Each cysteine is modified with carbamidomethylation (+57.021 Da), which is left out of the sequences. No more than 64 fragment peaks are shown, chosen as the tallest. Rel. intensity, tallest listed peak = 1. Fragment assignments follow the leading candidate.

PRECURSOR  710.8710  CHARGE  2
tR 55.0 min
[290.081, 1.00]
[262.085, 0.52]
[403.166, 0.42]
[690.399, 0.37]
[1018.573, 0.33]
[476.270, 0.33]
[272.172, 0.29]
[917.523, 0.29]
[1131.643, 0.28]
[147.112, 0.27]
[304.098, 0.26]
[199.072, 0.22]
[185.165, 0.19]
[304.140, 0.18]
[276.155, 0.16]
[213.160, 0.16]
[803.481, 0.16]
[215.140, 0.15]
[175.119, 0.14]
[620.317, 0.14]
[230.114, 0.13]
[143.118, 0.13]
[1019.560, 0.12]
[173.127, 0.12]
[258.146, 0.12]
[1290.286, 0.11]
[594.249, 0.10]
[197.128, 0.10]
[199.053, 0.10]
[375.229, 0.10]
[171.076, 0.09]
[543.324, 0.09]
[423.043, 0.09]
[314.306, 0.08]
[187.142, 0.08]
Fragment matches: 147.112 = y(1) +K, 276.155 = y(2) +E, 375.229 = y(3) +V, 476.270 = y(4) +T, 690.399 = y(6) +TI, 803.481 = y(7) +I, 917.523 = y(8) +N, 1018.573 = y(9) +T, 1131.643 = y(10) +L, 290.081 = b(2) +CE, 403.166 = b(3) +L, 258.146 = y(2)-H2O, 262.085 = a(2), 187.142 = LT-CO internal, 197.128 = LT-H2O internal, 215.140 = LT internal
Possible sequences:
#1 CELTNITITVEK 99%
PTMs: only the fixed ones | Molecular formula: C60H105N15O22S | Theoretical neutral mass: 1419.7279 Da | Precursor mass error: -0.3 ppm | Matched intensity: 63% | Bonds covered: 9 of 11 | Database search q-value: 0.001 | Source protein: Follitropin subunit beta (FSHB, P04837) | Protein's organism: Bos taurus | Neutral mass: 1419.727 Da | Order not shown by the fragments: C1-E2, T7-I8

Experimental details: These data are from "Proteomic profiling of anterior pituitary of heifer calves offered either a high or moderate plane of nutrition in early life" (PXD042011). Taxonomy: Bos taurus. Sample conditions: material: anterior pituitary; time: 21 weeks of age. The digestion used trypsin. Acquired on Q Exactive HF with HCD.